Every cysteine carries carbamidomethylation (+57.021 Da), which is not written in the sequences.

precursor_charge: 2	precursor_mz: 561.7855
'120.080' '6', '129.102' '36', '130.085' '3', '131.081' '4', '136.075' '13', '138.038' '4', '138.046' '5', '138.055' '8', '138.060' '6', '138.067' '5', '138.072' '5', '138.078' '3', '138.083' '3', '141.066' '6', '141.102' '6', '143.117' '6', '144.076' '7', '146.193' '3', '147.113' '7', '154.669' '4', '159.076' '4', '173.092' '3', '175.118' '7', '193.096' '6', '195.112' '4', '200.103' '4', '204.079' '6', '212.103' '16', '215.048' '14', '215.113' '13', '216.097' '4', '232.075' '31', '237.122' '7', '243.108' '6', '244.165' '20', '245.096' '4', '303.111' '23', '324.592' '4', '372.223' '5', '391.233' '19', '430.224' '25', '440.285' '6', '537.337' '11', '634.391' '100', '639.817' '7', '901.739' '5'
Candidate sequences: {"ACAADPPPVPK": 0.99}
Theoretical neutral mass: 1121.5539 Da
Mass error: +2.2 ppm
Intensity explained: 54%
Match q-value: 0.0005
Observed mass: 1121.556 Da
Ion assignments: y1 (147.113), y2 (244.165), y4 (440.285), y5 (537.337), y6 (634.391), b2 (232.075), b3 (303.111), y1-H2O (129.102), y1-NH3 (130.085), a2 (204.079), PP internal (195.112), PPPV internal (391.233)

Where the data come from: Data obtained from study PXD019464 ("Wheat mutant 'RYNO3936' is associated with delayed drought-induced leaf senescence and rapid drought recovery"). Source species: Triticum aestivum. Experimental condition: material: leaf. Proteins were proteolysed with trypsin. Spectra were acquired on Orbitrap Fusion.